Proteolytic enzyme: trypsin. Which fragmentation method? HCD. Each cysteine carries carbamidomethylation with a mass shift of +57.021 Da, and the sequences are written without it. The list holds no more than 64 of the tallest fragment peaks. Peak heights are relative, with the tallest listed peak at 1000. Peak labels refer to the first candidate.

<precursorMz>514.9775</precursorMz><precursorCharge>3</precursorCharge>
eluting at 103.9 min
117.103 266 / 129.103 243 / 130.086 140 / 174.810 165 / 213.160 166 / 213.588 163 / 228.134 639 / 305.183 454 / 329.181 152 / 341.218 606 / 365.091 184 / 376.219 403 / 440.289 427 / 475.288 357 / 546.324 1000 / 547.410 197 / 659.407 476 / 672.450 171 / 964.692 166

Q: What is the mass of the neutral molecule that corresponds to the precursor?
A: Evaluating 3 × (m/z − 1.00728) gives 1541.911 Da.

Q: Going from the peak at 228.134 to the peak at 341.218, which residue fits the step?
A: The gap comes to 113.084. The residue that fits is leucine or isoleucine (L/I), residue mass 113.084.

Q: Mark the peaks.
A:
m/z 305.183: y3+
m/z 376.219: y4+
m/z 475.288: y5+
m/z 546.324: y6+
m/z 659.407: y7+
m/z 228.134: b2+
m/z 341.218: b3+
m/z 440.289: b4+
m/z 129.103: y1-H2O+
m/z 130.086: y1-NH3+
m/z 213.160: LV internal
m/z 329.181: VAGT internal

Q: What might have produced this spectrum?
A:
1. VQLVIETTLAVAGTK: 99%

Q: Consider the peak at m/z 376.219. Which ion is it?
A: Identity of m/z 376.219: y4+ - the last 4 residues (AGTK), charge 1+.